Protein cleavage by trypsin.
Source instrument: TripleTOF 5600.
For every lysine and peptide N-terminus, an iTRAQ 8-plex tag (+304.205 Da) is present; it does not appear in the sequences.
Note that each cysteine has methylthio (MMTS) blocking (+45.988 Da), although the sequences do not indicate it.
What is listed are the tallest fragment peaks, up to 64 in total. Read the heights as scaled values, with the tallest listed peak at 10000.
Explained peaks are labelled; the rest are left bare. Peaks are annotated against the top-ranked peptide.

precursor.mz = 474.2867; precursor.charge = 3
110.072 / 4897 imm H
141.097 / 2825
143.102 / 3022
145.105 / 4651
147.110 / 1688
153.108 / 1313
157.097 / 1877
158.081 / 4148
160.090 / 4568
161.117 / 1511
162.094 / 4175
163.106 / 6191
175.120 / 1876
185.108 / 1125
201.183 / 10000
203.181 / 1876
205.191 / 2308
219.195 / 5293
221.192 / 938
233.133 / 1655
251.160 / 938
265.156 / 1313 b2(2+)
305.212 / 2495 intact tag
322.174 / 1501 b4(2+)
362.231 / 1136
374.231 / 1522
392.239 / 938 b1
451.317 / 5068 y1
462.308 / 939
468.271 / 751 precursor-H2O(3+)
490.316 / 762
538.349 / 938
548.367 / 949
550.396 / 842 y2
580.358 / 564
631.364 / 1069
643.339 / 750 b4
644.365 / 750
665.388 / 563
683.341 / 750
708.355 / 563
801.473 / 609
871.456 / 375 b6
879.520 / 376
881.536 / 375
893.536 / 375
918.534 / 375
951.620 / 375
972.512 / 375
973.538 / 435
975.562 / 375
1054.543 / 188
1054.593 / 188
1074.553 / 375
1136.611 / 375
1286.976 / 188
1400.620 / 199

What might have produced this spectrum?
SHGGIDVK (fairly high)

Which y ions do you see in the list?
y1 and y2.

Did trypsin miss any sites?
None present.